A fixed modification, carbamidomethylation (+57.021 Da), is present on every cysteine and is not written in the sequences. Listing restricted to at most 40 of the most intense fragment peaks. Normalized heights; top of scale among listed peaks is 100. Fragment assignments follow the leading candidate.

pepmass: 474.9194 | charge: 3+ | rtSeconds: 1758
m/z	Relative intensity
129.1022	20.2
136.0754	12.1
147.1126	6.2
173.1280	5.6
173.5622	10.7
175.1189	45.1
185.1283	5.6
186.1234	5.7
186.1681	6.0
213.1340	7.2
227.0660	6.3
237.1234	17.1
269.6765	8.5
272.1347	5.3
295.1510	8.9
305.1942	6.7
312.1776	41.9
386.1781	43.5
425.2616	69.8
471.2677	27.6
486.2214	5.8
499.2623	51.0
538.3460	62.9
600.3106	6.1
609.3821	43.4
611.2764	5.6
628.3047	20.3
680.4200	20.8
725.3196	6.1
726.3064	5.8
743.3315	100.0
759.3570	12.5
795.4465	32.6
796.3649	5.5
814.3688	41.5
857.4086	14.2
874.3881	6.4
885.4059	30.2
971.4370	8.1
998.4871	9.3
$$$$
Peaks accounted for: 175.1189 y1, 312.1776 y2, 425.2616 y3, 213.1340 y3++, 538.3460 y4, 269.6765 y4++, 609.3821 y5, 305.1942 y5++, 680.4200 y6, 795.4465 y7, 272.1347 b2, 386.1781 b3, 499.2623 b4, 628.3047 b5, 743.3315 b6, 814.3688 b7, 885.4059 b8, 998.4871 b9, 295.1510 y2-NH3, 611.2764 b5-NH3, 725.3196 b6-H2O, 726.3064 b6-NH3, 796.3649 b7-H2O, 471.2677 a4, 600.3106 a5, 857.4086 a8, 185.1283 AL internal
Suggested sequence: RDNLEDAALLHR (secure, 99%)
PTMs: none | Share of listed intensity explained: 86% | Cleavages seen: 10 of 11 | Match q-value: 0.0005

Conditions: The proteins had been digested by trypsin. Instrument of acquisition: Orbitrap Fusion.